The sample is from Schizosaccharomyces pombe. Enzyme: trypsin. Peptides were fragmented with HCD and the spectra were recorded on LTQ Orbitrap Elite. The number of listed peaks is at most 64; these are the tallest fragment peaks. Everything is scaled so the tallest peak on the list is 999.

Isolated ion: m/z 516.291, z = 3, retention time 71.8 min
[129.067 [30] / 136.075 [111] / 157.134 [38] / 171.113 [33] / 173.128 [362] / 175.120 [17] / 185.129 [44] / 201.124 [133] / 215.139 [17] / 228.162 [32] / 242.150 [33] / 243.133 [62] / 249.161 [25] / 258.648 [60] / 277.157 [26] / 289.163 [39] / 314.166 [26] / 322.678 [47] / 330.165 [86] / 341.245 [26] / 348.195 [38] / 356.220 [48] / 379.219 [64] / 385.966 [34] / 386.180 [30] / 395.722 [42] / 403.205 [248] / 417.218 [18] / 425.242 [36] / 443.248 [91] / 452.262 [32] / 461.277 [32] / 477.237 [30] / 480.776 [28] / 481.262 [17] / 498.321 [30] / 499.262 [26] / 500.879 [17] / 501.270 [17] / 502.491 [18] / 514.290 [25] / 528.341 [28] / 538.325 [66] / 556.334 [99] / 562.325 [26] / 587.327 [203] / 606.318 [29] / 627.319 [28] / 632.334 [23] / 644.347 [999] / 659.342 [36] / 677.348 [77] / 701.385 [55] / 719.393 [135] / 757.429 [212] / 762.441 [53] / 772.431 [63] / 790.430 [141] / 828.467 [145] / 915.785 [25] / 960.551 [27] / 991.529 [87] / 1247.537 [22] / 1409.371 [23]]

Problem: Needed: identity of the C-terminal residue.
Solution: Arginine, symbol R.

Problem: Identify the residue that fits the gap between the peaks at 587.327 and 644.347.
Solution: Peak-to-peak difference 57.020; matches glycine (G), residue mass 57.021.

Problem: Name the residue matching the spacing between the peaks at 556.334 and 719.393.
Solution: The residue matching the gap of 163.059 is tyrosine (Y), residue mass 163.063.

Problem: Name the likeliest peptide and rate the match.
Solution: SLELLYALGALNNR (prob. 99%)

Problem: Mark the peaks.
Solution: {"y1 +R": 175.120, "y2 +N": 289.163, "y3 +N": 403.205, "y4^2 +L": 258.648, "y5 +A": 587.327, "y6 +G": 644.347, "y6^2": 322.678, "y7 +L": 757.429, "y7^2": 379.219, "y8 +A": 828.467, "y9 +Y": 991.529, "b2 +SL": 201.124, "b3 +E": 330.165, "b4 +L": 443.248, "b5 +L": 556.334, "b6 +Y": 719.393, "b7 +A": 790.430, "b9 +LG": 960.551, "y3-17": 386.180, "y4-17": 499.262, "y6-17": 627.319, "y6-17^2": 314.166, "b4-18": 425.242, "b5-18": 538.325, "b6-18": 701.385, "b7-18": 772.431, "a2": 173.128, "a5": 528.341, "a7": 762.441, "int GA": 129.067, "int AL-28": 157.134, "int LG": 171.113, "int AL": 185.129, "int LE-28": 215.139, "int ALG": 242.150, "int LE": 243.133, "int LEL": 356.220, "int LLYA": 461.277, "Imm-Y": 136.075}